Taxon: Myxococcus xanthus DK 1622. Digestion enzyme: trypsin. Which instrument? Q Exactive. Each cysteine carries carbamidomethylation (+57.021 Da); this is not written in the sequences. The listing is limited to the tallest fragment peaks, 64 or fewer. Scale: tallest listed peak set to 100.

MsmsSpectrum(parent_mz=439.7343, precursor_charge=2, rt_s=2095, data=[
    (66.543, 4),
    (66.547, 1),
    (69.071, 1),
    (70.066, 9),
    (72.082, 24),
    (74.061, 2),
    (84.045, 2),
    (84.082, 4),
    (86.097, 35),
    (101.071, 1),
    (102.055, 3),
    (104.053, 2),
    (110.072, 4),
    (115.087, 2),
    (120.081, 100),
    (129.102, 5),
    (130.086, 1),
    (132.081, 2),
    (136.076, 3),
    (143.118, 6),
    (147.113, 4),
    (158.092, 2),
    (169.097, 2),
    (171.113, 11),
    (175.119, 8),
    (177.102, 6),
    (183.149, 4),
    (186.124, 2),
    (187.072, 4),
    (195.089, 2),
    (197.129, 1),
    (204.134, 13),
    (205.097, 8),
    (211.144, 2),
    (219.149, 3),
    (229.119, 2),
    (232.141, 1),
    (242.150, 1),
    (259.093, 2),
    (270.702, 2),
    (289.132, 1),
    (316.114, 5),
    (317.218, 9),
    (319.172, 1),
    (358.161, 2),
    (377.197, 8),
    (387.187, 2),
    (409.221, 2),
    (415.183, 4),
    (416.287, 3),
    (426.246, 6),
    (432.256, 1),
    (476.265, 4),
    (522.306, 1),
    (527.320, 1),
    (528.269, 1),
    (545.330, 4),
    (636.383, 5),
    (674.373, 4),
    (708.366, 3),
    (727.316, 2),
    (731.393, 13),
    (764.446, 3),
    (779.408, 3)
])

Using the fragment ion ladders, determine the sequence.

Charge 2+ and m/z 439.7343 put the neutral mass of the precursor at 877.454 Da.

y series read C-terminus first; origin at water plus a proton (19.018):
y1 147.113: +128.095 = K
y2 204.134: +57.021 = G
y3 317.218: +113.084 = L/I
y4 416.287: +99.069 = V
y5 545.330: +129.043 = E
y6 674.373: +129.043 = E
y7 731.393: +57.020 = G
Remainder from the last y ion to MH+: 147.07 = F

matched_peptide = FGEEVLGK; calculated_mass = 877.455 Da. The mass differences alone cannot distinguish L from I.

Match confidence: 99%
Peak labels: 72.082 [imm. V], 84.045 [imm. E-H2O], 84.082 [imm. K-NH3], 86.097 [imm. L/I], 102.055 [imm. E], 120.081 [imm. F], 129.102 [y1-H2O], 130.086 [y1-NH3], 143.118 [int(LG-CO)], 147.113 [y1], 171.113 [int(LG)], 177.102 [a2], 186.124 [y2-H2O], 187.072 [int(GE)], 204.134 [y2], 205.097 [b2], 229.119 [int(EV)], 259.093 [int(EE)], 316.114 [int(GEE)], 317.218 [y3], 358.161 [int(EEV)], 415.183 [int(GEEV)], 416.287 [y4], 527.320 [y5-H2O], 545.330 [y5], 674.373 [y6], 731.393 [y7]